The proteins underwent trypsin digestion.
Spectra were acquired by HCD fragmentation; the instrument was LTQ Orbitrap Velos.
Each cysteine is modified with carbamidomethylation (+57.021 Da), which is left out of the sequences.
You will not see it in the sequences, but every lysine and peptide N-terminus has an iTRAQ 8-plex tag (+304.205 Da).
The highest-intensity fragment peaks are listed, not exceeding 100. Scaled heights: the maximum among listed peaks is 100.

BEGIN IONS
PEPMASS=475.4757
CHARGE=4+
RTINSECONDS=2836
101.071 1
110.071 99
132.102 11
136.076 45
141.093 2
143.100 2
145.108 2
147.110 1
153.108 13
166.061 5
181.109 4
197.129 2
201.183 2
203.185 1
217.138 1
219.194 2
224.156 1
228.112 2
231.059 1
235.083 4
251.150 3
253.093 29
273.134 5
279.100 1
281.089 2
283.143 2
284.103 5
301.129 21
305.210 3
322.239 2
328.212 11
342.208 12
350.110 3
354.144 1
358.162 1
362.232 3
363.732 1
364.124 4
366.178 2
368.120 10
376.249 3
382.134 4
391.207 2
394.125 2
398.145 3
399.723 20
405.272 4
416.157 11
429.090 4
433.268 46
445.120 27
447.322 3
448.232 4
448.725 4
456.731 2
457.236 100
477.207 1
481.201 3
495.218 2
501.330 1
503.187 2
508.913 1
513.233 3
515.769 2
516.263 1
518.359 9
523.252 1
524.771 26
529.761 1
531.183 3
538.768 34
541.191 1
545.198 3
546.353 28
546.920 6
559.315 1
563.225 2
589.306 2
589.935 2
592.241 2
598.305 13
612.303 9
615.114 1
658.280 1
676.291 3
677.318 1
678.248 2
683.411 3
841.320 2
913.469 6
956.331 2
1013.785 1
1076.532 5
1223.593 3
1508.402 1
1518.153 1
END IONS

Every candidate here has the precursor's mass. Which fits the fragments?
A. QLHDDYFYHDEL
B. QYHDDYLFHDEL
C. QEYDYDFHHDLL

Result: A, QLHDDYFYHDEL. Totals of matched b and y ions: 16 for A, 5 for B and 5 for C.

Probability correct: 0.99
Fragment annotation: 457.24 b5^2+, 110.07 Imm-H, 433.27 b1, 136.08 Imm-Y, 538.77 b6^2+, 253.09 int(HD), 546.35 b2, 301.13 int(YH), 399.72 b4^2+, 342.21 b3^2+, 416.16 int(YHD), 132.10 y1, 368.12 int(HDD), 612.30 b7^2+, 518.36 a2, 546.92 b10^3+, 913.47 b5, 1076.53 b6, 273.13 int(YH-CO), 382.13 int(HDE), 448.73 b5-NH3^2+, 448.23 b5-H2O^2+, 364.12 int(HDE-H2O), 405.27 a1, 305.21 cleaved tag, 251.15 int(LH), 481.20 int(LHDD), 531.18 int(HDDY), 1223.59 b7, 676.29 y5, 545.20 int(YHDE), 513.23 y4, 683.41 b3, 589.94 b11^3+, 563.23 int(FYHD), 394.13 int(DDY), 366.18 int(LHD), 495.22 y4-H2O, 391.21 b4-NH3^2+, 231.06 int(DD), 658.28 y5-H2O, 541.19 int(DDYF), 358.16 y3-H2O, 529.76 b6-H2O^2+, 101.07 Imm-Q, 279.10 int(DY)